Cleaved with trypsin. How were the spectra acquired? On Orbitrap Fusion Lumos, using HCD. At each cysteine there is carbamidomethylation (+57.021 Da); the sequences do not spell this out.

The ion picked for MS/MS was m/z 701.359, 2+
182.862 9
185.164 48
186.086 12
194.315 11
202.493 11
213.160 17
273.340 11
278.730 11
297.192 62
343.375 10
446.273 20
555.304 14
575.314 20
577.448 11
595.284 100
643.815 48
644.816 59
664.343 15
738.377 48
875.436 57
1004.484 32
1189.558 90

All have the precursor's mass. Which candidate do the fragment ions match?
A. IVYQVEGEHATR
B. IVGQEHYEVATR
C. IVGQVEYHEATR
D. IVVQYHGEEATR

IVGQEHYEVATR, candidate B. Counting the matched b and y ions gives 4 for A, 10 for B, 5 for C and 4 for D.

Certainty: 99%
Peaks accounted for:
a2 185.164
GQ internal 186.086
b2 213.160
y4 446.273
y5 575.314
y10^2 595.284
y11^2 644.816
b6 664.343
y6 738.377
y7 875.436
y8 1004.484
y10 1189.558